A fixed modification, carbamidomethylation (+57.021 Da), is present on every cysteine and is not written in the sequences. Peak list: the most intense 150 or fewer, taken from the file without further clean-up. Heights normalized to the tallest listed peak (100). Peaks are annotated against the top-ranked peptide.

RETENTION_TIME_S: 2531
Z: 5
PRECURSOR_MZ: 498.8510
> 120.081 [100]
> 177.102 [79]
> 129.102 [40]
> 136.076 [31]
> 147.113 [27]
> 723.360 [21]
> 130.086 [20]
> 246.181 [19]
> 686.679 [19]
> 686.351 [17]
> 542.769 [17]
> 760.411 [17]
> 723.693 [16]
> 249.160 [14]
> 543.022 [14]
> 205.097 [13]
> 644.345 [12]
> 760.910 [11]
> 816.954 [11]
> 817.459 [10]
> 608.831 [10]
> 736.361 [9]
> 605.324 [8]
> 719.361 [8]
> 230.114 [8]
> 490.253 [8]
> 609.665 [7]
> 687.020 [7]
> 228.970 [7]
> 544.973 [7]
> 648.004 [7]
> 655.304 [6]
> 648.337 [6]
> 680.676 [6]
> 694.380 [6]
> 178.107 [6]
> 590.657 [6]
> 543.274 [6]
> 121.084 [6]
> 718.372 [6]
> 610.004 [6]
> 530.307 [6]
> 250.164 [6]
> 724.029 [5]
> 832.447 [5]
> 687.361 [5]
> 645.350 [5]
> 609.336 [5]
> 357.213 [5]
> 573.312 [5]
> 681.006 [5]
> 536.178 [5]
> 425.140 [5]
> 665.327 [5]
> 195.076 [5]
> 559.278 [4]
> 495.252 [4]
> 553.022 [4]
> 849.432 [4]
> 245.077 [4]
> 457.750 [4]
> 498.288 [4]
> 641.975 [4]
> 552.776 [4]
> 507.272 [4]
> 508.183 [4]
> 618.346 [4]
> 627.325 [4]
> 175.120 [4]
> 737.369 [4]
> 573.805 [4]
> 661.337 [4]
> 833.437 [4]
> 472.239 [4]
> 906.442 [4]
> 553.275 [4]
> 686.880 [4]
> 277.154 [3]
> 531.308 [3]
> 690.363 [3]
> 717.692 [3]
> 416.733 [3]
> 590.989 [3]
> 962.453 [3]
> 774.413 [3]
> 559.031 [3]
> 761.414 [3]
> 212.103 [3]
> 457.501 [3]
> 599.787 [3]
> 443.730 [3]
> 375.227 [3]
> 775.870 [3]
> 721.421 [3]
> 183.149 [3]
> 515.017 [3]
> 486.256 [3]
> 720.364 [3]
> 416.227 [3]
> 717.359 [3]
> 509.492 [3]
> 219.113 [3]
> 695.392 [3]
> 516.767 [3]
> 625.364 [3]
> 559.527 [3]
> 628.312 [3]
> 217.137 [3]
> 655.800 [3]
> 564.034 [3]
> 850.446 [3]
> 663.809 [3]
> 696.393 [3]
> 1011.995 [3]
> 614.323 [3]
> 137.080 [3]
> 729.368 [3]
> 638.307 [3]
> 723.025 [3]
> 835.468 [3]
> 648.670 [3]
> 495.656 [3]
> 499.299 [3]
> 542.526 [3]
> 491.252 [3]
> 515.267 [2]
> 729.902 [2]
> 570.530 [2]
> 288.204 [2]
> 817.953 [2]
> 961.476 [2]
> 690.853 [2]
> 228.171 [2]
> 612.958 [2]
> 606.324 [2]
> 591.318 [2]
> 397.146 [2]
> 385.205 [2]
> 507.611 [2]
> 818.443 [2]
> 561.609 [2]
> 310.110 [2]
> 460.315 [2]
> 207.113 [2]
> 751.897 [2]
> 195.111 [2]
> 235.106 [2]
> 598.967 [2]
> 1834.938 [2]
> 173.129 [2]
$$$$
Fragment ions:
m/z 147.113: y1 +K
m/z 246.181: y2 +V
m/z 375.227: y3 +E
m/z 490.253: y4 +D
m/z 618.346: y5 +K
m/z 686.880: y11++
m/z 760.411: y12++ +F
m/z 507.272: y12+++
m/z 816.954: y13++ +I
m/z 544.973: y13+++
m/z 590.657: y14+++ +H
m/z 609.665: y15+++ +G
m/z 648.004: y16+++ +D
m/z 686.351: y17+++ +D
m/z 205.097: b2 +GF
m/z 129.102: y1-H2O
m/z 130.086: y1-NH3
m/z 228.171: y2-H2O
m/z 357.213: y3-H2O
m/z 472.239: y4-H2O
m/z 751.897: y12-NH3++
m/z 177.102: a2
m/z 495.252: p-H2O^5
m/z 212.103: int TQ-H2O
m/z 230.114: int TQ
m/z 245.077: int ED
m/z 425.140: int DDGH
m/z 486.256: int LKDE
m/z 120.081: imm. F
m/z 121.084: imm. F isotope
m/z 178.107: a2 isotope
m/z 491.252: y4 isotope
m/z 507.611: y12+++ isotope
m/z 590.989: y14+++ isotope
m/z 610.004: y15+++ isotope
m/z 648.337: y16+++ isotope
m/z 648.670: y16+++ 2nd isotope
m/z 686.679: y17+++ isotope
m/z 687.020: y17+++ 2nd isotope
m/z 687.361: y17+++ 3rd isotope
m/z 760.910: y12++ isotope
m/z 761.414: y12++ 2nd isotope
m/z 817.459: y13++ isotope
m/z 817.953: y13++ 2nd isotope
Hits: {"GFTQDDGHIFLREDQLKDEVK": "99%"}
Formula: C109H168N30O37; Mass error: -0.0 ppm; Share of listed intensity explained: 52%; Precursor neutral mass: 2489.219 Da

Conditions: Recorded for this sample: organism: Metallosphaera javensis; material: whole cells; treatment: none (host monoculture). The proteins had been digested by trypsin. Fragment spectra were generated by HCD and measured on Orbitrap Exploris 480.